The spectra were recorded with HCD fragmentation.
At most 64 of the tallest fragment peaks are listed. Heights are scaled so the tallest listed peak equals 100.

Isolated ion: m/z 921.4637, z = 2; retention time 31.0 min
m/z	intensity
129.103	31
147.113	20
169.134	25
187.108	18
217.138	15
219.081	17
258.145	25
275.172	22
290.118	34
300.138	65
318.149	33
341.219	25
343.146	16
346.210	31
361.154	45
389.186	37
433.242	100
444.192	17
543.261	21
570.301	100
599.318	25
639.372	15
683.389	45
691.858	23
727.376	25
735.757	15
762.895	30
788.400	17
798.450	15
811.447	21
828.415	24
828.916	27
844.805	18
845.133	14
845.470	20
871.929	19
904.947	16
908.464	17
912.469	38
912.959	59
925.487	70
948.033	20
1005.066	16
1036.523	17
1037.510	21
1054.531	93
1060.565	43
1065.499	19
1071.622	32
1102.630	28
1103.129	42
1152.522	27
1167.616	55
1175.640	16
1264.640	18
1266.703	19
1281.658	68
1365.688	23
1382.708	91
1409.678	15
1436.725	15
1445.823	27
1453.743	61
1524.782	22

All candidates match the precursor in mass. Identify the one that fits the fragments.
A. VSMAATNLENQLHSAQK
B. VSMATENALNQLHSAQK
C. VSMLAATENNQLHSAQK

A fits best. For the b and y ions, the match counts are 24 for A, 18 for B and 15 for C.

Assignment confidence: 0.99
Ions assigned:
147.113 → y1 +K
275.172 → y2 +Q
346.210 → y3 +A
433.242 → y4 +S
570.301 → y5 +H
683.389 → y6 +L
811.447 → y7 +Q
925.487 → y8 +N
1054.531 → y9 +E
1167.616 → y10 +L
1281.658 → y11 +N
1382.708 → y12 +T
691.858 → y12(2+)
1453.743 → y13 +A
727.376 → y13(2+)
1524.782 → y14 +A
762.895 → y14(2+)
828.415 → y15(2+) +M
871.929 → y16(2+) +S
187.108 → b2 +VS
318.149 → b3 +M
389.186 → b4 +A
788.400 → b8
1409.678 → b13
129.103 → y1-H2O
258.145 → y2-NH3
908.464 → y8-NH3
1036.523 → y9-H2O
1037.510 → y9-NH3
1264.640 → y11-NH3
1365.688 → y12-NH3
1436.725 → y13-NH3
300.138 → b3-H2O
543.261 → b6-H2O
912.959 → parent-NH3(2+)
219.081 → internal SM
290.118 → internal SMA
361.154 → internal SMAA
828.916 → y15(2+) iso1